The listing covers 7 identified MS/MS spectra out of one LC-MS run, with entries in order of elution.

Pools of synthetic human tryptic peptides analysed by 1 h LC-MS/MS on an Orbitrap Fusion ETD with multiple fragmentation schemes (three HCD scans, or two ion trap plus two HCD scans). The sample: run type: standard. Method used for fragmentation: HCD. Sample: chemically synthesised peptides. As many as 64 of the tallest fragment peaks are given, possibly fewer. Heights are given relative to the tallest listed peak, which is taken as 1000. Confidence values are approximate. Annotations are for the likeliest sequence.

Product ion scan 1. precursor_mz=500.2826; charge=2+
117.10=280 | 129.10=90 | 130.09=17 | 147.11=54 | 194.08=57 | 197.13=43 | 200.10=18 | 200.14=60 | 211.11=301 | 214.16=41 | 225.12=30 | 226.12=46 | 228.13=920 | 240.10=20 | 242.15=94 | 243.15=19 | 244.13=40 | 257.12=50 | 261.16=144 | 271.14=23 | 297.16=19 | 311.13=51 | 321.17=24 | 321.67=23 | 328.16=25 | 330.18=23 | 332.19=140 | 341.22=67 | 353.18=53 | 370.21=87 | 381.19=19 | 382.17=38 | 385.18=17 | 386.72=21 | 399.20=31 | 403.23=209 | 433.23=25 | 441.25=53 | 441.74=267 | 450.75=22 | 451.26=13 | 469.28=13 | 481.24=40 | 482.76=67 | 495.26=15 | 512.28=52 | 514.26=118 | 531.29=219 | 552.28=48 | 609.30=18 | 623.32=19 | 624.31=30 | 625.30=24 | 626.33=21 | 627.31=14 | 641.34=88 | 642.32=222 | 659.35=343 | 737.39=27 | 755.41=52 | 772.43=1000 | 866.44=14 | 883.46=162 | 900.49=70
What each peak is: y1 +K = 147.11 | y2 +N = 261.16 | y3 +A = 332.19 | y4 +A = 403.23 | y5 +Q = 531.29 | y6 +Q = 659.35 | y6^2 = 330.18 | y7 +I = 772.43 | y7^2 = 386.72 | y8 +Q = 900.49 | y8^2 = 450.75 | b2 +VQ = 228.13 | b3 +I = 341.22 | b4 +Q = 469.28 | y1-H2O = 129.10 | y1-NH3 = 130.09 | y2-H2O = 243.15 | y2-NH3 = 244.13 | y5-NH3 = 514.26 | y6-NH3 = 642.32 | y6-NH3^2 = 321.67 | y7-NH3 = 755.41 | y8-NH3 = 883.46 | b2-NH3 = 211.11 | a2 = 200.14 | internal-QA = 200.10 | internal-QI-CO = 214.16 | internal-QI = 242.15 | internal-QQ = 257.12 | internal-QAA = 271.14 | internal-QQA = 328.16 | internal-QIQ = 370.21 | internal-QAAN = 385.18 | internal-QQAA = 399.20 | internal-IQQA = 441.25
Possible identities:
  VQIQQAANK (prob. 0.99)
Chemical formula: C42H74N14O14
Monoisotopic mass: 998.5509 Da

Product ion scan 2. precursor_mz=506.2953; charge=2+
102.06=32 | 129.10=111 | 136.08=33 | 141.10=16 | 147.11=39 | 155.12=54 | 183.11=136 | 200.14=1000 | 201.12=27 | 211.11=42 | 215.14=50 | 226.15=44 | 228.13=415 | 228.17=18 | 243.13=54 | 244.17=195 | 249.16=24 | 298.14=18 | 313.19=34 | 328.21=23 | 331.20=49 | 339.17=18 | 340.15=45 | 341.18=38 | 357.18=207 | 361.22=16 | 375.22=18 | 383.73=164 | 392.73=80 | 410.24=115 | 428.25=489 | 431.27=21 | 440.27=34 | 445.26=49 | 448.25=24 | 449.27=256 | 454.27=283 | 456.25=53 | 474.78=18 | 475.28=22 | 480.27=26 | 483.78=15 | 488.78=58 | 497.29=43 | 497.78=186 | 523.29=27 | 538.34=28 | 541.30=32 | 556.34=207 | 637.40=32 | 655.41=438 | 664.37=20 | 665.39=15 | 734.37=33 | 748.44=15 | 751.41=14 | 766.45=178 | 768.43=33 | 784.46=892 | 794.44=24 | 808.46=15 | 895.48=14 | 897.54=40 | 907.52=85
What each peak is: y1 +K = 147.11 | y2 +P = 244.17 | y3 +S = 331.20 | y4 +P = 428.25 | y5 +K = 556.34 | y6 +V = 655.41 | y6^2 = 328.21 | y7 +E = 784.46 | y7^2 = 392.73 | y8 +L = 897.54 | y8^2 = 449.27 | b2 +NL = 228.13 | b3 +E = 357.18 | b4 +V = 456.25 | y1-H2O = 129.10 | y2-H2O = 226.15 | y3-H2O = 313.19 | y4-H2O = 410.24 | y5-H2O = 538.34 | y6-H2O = 637.40 | y7-H2O = 766.45 | y7-H2O^2 = 383.73 | y8-H2O^2 = 440.27 | b2-NH3 = 211.11 | b3-H2O = 339.17 | b3-NH3 = 340.15 | b6-NH3 = 664.37 | a2 = 200.14 | precursor-H2O^2 = 497.29 | precursor-NH3^2 = 497.78 | internal-LE-CO = 215.14 | internal-LE = 243.13 | internal-EVKP = 454.27 | E immonium = 102.06
Possible identities:
  NLEVKPSPK (prob. 0.99)
Chemical formula: C45H78N12O14
Monoisotopic mass: 1010.5760 Da

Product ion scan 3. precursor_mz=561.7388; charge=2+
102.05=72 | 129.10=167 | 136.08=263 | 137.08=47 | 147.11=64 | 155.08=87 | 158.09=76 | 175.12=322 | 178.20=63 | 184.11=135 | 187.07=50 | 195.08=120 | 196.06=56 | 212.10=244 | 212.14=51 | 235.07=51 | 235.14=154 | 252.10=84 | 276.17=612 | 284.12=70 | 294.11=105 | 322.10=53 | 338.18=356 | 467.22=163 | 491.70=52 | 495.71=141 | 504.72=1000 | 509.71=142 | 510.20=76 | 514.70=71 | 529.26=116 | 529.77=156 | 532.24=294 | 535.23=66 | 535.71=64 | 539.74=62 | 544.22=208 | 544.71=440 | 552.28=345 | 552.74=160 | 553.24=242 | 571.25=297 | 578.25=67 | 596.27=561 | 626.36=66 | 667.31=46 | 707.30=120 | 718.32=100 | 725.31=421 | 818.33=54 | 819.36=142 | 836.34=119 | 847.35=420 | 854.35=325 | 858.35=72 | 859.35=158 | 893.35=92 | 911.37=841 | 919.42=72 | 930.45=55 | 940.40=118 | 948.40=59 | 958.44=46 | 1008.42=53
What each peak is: y1 +R = 175.12 | y2 +Y = 338.18 | y3 +E = 467.22 | y4 +E = 596.27 | y5 +E = 725.31 | y6 +E = 854.35 | y7 +G = 911.37 | y8 +P = 1008.42 | y8^2 = 504.72 | b2 +NP = 212.10 | y1-NH3 = 158.09 | y4-H2O = 578.25 | y5-H2O = 707.30 | y6-H2O = 836.34 | y7-H2O = 893.35 | y8-H2O^2 = 495.71 | b2-NH3 = 195.08 | b3-NH3 = 252.10 | a2 = 184.11 | internal-PG = 155.08 | internal-GE = 187.07 | internal-PGE = 284.12 | E immonium = 102.05 | Y immonium = 136.08 | Y immonium+i = 137.08
Possible identities:
  NPGEEEEYR (prob. 0.99)
Chemical formula: C46H67N13O20
Monoisotopic mass: 1121.4625 Da

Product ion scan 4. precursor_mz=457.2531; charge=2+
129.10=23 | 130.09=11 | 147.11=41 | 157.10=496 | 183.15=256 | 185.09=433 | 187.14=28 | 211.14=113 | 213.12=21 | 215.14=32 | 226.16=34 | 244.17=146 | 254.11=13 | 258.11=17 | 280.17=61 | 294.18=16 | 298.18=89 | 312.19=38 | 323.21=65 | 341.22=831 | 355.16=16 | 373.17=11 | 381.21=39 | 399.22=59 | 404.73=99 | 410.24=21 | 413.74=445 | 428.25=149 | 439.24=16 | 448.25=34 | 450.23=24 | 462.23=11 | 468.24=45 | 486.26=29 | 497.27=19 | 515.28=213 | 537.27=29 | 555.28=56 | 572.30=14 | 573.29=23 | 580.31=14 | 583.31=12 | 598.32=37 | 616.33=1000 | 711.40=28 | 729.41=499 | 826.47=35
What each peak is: y1 +K = 147.11 | y2 +P = 244.17 | y3 +P = 341.22 | y4 +S = 428.25 | y5 +S = 515.28 | y6 +T = 616.33 | y7 +I = 729.41 | y8 +P = 826.47 | y8^2 = 413.74 | b2 +SP = 185.09 | b3 +I = 298.18 | b4 +T = 399.22 | b5 +S = 486.26 | b6 +S = 573.29 | y1-H2O = 129.10 | y1-NH3 = 130.09 | y2-H2O = 226.16 | y3-H2O = 323.21 | y4-H2O = 410.24 | y5-H2O = 497.27 | y6-H2O = 598.32 | y7-H2O = 711.40 | y8-H2O^2 = 404.73 | b3-H2O = 280.17 | b4-H2O = 381.21 | b5-H2O = 468.24 | b6-H2O = 555.28 | a2 = 157.10 | precursor-H2O^2 = 448.25 | internal-PI-CO = 183.15 | internal-IT-CO = 187.14 | internal-PI = 211.14 | internal-IT = 215.14 | internal-PIT-H2O = 294.18 | internal-PIT = 312.19 | internal-TSSP = 373.17 | internal-PITSSP = 583.31
Possible identities:
  SPITSSPPK (prob. 0.99)
Chemical formula: C40H68N10O14
Monoisotopic mass: 912.4916 Da

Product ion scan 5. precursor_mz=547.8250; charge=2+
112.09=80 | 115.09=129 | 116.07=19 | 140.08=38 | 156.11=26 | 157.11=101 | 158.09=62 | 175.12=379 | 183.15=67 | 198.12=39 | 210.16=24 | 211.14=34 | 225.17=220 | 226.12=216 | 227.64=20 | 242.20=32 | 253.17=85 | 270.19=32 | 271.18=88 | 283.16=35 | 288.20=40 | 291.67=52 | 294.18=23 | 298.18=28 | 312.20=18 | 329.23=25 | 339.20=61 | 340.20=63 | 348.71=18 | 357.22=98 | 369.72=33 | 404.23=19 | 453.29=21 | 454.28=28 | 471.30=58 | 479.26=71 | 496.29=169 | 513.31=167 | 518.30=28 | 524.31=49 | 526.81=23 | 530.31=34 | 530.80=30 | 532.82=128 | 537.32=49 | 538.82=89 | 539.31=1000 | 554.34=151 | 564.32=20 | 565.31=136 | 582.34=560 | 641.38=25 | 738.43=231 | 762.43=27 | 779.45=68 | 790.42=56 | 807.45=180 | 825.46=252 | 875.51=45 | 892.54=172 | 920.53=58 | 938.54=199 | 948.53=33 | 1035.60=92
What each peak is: y1 +R = 175.12 | y2 +I = 288.20 | y4 +PQ = 513.31 | y5 +Q = 641.38 | y6 +P = 738.43 | y6^2 = 369.72 | y7 +S = 825.46 | y8 +L = 938.54 | b2 +RL = 270.19 | b3 +S = 357.22 | b4 +P = 454.28 | b4^2 = 227.64 | b5 +Q = 582.34 | b5^2 = 291.67 | b6^2 +P = 340.20 | b7 +Q = 807.45 | b7^2 = 404.23 | b8 +I = 920.53 | y1-H2O = 157.11 | y1-NH3 = 158.09 | y2-NH3 = 271.18 | y4-NH3 = 496.29 | b2-NH3 = 253.17 | b5-H2O = 564.32 | b5-NH3 = 565.31 | b5-NH3^2 = 283.16 | b7-NH3 = 790.42 | a2 = 242.20 | a3 = 329.23 | a5 = 554.34 | a7 = 779.45 | a8 = 892.54 | precursor-H2O^2 = 538.82 | precursor-NH3^2 = 539.31 | internal-PQ-CO = 198.12 | internal-PQ = 226.12 | internal-LSP = 298.18 | internal-PQI = 339.20 | R-NH3 immonium = 112.09
Possible identities:
  RLSPQPQIR (prob. 0.99)
Chemical formula: C47H83N17O13
Monoisotopic mass: 1093.6356 Da

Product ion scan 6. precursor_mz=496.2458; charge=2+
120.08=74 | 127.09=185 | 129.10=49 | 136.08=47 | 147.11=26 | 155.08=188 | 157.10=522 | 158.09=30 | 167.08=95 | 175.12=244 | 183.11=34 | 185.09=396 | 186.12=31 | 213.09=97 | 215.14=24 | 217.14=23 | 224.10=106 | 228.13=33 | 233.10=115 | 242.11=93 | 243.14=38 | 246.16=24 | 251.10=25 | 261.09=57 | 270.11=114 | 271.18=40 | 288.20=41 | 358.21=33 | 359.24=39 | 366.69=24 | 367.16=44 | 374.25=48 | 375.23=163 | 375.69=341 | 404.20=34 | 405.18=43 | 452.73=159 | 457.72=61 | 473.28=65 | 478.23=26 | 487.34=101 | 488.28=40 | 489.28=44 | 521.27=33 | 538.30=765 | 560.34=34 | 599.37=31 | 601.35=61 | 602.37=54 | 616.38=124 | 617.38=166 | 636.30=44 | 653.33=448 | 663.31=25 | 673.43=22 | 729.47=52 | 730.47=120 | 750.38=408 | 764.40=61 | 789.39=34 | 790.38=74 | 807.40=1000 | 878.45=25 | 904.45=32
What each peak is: y1 +R = 175.12 | y2 +L = 288.20 | y3 +S = 375.23 | y4 +Y = 538.30 | y5 +D = 653.33 | y6 +P = 750.38 | y6^2 = 375.69 | y7 +G = 807.40 | y7^2 = 404.20 | y8 +P = 904.45 | y8^2 = 452.73 | b2 +SP = 185.09 | b3 +G = 242.11 | y1-NH3 = 158.09 | y2-NH3 = 271.18 | y3-NH3 = 358.21 | y4-NH3 = 521.27 | y5-NH3 = 636.30 | y6-H2O^2 = 366.69 | y7-H2O = 789.39 | y7-NH3 = 790.38 | b2-H2O = 167.08 | b3-H2O = 224.10 | a2 = 157.10 | internal-PG-CO = 127.09 | internal-PG = 155.08 | internal-PD = 213.09 | internal-YS = 251.10 | internal-GPD = 270.11 | internal-PGPD = 367.16 | Y immonium = 136.08
Possible identities:
  SPGPDYSLR (prob. 0.99)
Chemical formula: C43H66N12O15
Monoisotopic mass: 990.4771 Da

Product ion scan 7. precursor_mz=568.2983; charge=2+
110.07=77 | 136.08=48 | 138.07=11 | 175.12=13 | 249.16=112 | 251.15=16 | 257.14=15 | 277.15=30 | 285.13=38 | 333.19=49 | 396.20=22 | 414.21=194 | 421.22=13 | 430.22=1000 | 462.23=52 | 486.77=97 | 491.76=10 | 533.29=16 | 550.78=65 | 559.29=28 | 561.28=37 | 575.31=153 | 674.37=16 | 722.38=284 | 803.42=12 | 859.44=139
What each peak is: y1 +R = 175.12 | y3 +GT = 333.19 | y4 +E = 462.23 | y5 +L = 575.31 | y6 +F = 722.38 | y7 +H = 859.44 | y7^2 = 430.22 | y8^2 +L = 486.77 | b2 +YL = 277.15 | b3 +H = 414.21 | b4 +F = 561.28 | b5 +L = 674.37 | y7-H2O^2 = 421.22 | b3-H2O = 396.20 | a2 = 249.16 | a4 = 533.29 | precursor-H2O^2 = 559.29 | internal-LH = 251.15 | internal-HF-CO = 257.14 | internal-HF = 285.13 | H immonium = 110.07 | Y immonium = 136.08
Possible identities:
  YLHFLEGTR (prob. 0.99)
Chemical formula: C53H78N14O14
Monoisotopic mass: 1134.5822 Da